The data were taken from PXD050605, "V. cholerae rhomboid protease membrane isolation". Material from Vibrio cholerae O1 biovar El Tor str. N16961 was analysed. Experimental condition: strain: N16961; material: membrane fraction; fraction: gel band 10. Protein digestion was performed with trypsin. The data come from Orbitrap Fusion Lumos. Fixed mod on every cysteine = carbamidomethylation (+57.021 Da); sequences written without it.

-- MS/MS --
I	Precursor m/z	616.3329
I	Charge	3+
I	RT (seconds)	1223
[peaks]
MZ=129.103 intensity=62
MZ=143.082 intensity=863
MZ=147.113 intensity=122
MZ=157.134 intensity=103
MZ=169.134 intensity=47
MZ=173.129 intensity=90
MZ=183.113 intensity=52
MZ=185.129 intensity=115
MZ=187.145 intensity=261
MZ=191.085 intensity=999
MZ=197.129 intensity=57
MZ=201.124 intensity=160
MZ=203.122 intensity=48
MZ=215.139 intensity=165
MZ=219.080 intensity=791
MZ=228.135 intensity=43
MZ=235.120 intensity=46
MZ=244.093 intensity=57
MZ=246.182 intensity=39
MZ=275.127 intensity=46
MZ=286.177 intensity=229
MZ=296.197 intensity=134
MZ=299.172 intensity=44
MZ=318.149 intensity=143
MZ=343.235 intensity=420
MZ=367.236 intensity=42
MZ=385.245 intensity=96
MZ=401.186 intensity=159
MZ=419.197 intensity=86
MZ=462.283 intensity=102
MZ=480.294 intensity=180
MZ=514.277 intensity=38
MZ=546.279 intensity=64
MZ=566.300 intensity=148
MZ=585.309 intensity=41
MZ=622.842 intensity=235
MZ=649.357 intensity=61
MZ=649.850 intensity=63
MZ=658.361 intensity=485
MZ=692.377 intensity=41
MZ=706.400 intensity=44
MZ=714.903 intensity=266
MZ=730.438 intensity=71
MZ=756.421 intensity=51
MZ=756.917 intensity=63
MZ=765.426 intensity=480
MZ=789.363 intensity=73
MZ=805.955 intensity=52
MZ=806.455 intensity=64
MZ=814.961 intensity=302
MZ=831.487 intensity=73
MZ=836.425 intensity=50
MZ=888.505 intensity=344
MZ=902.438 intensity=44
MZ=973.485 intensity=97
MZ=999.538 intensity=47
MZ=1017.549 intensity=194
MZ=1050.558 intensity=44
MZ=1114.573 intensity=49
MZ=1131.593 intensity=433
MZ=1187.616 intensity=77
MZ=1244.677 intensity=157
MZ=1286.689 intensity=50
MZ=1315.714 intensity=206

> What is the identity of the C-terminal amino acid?
Lysine (K)

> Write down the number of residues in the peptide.
Number of residues: 17.

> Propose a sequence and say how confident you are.
SMVTIALNEGTLHHPVK [almost certain]

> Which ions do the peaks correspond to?
| m/z | ion |
|---|---|
| 129.10 | y1-H2O |
| 147.11 | y1 |
| 157.13 | int(IA-CO) |
| 169.13 | int(PV-CO) |
| 173.13 | int(VT-CO) |
| 183.11 | int(VT-H2O) |
| 185.13 | int(IA) |
| 187.15 | int(TI-CO) |
| 191.09 | a2 |
| 197.13 | int(PV) |
| 201.12 | int(VT) |
| 215.14 | int(TI) |
| 219.08 | b2 |
| 228.14 | int(LN) |
| 235.12 | int(HP) |
| 244.09 | int(NE) |
| 246.18 | y2 |
| 275.13 | int(HH) |
| 286.18 | int(TIA) |
| 299.17 | int(ALN) |
| 318.15 | b3 |
| 343.24 | y3 |
| 385.25 | int(VTIA) |
| 401.19 | b4-H2O |
| 419.20 | b4 |
| 462.28 | y4-H2O |
| 480.29 | y4 |
| 566.30 | y10++ |
| 585.31 | b6-H2O |
| 622.84 | y11++ |
| 649.36 | y12-H2O++ |
| 649.85 | y12-NH3++ |
| 658.36 | y12++ |
| 714.90 | y13++ |
| 730.44 | y6 |
| 756.42 | y14-H2O++ |
| 756.92 | y14-NH3++ |
| 765.43 | y14++ |
| 805.96 | y15-H2O++ |
| 806.46 | y15-NH3++ |
| 814.96 | y15++ |
| 831.49 | y7 |
| 888.51 | y8 |
| 999.54 | y9-H2O |
| 1017.55 | y9 |
| 1114.57 | y10-NH3 |
| 1131.59 | y10 |
| 1244.68 | y11 |
| 1315.71 | y12 |

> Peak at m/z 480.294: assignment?
mz=480.294; ion=y4; description=the last 4 residues (HPVK), charge 1+

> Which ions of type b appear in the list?
b2, b3 and b4.

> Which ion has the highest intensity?
The peak at m/z 191.085 comes from a2, that is, the first 2 residues (SM), charge 1+, minus CO.